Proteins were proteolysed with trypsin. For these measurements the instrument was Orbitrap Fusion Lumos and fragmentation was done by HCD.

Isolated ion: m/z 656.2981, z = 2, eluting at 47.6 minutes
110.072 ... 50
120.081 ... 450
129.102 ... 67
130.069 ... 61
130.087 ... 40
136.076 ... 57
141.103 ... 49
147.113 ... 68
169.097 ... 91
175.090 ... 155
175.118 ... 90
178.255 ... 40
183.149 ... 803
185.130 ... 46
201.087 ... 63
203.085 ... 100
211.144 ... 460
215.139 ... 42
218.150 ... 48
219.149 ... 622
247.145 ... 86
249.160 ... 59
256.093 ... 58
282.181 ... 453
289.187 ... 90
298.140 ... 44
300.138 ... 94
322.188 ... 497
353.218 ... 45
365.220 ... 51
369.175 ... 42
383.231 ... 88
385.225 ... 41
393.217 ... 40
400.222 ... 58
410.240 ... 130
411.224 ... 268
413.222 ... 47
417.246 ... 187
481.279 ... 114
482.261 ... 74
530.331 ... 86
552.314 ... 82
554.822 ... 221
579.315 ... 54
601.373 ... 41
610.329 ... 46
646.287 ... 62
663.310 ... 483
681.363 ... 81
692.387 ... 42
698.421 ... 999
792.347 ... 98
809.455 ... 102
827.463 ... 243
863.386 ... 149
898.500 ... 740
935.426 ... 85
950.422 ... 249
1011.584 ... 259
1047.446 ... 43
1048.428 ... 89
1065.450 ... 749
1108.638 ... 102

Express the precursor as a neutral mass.
That works out to 1310.582 Da: (m/z − 1.00728) × 2.

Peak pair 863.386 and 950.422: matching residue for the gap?
Subtraction gives 87.036, which matches the residue mass of serine (S) (87.032).

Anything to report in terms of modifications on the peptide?
Negative.

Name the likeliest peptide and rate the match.
FVDSAEPEDFR
Assignment confidence: high
Also possible: none found

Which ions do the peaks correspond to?
175.118  y1
322.188  y2
663.310  y5
792.347  y6
863.386  y7
950.422  y8
1065.450  y9
247.145  b2
646.287  y5-NH3
1047.446  y9-H2O
1048.428  y9-NH3
219.149  a2
298.140  internal AEP
120.081  imm(F)
Apparently also in the isolation window: MAPLAEPAIQAAK, 2+, precursor 655.86. Ions: y1 147.113, b2 203.085, y2 218.150, y3 289.187, b3 300.138, b4 413.222, y4 417.246, y5 530.331, y7 698.421, y8 827.463, y9 898.500, y10 1011.584, y11 1108.638